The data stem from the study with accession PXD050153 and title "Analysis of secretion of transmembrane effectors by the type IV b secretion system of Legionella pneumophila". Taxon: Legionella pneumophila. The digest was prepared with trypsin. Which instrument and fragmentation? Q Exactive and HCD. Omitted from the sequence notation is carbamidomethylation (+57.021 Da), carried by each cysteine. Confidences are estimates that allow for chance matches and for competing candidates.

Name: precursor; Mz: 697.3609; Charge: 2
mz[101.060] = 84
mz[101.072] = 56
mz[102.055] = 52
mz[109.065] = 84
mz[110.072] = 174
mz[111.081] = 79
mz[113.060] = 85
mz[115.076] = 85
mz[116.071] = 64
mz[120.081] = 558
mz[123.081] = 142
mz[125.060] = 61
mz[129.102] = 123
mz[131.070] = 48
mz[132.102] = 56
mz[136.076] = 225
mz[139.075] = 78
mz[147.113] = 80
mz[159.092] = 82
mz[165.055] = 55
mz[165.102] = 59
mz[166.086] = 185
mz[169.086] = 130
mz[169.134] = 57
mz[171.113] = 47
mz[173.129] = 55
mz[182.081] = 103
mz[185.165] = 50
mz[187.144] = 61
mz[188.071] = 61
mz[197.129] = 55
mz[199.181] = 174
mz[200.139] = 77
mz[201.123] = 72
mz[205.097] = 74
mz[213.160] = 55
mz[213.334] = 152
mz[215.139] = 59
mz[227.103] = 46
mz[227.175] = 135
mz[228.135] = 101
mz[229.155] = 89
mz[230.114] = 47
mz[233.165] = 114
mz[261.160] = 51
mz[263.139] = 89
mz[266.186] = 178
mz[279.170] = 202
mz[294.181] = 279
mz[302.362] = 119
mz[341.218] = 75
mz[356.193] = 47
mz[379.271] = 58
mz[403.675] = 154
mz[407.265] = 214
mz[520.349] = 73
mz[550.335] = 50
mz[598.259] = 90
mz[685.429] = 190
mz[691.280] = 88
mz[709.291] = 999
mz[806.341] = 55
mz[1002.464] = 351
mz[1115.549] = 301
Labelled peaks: 166.09 [y1], 279.17 [y2], 685.43 [y6], 709.29 [b6], 806.34 [b7], 403.68 [b7++], 1002.46 [b9], 1115.55 [b10], 261.16 [y2-H2O], 691.28 [b6-H2O], 169.13 [int(PV-CO)], 185.17 [int(VL-CO)], 197.13 [int(PV)], 199.18 [int(LI-CO)], 213.16 [int(VL)], 227.18 [int(LI)], 294.18 [int(PPV)], 407.27 [int(PPVL)], 520.35 [int(PPVLI)], 101.07 [Imm-Q], 102.06 [Imm-E], 110.07 [Imm-H], 120.08 [Imm-F]
Match: HEQEGQPPVLIF
Conf.: favoured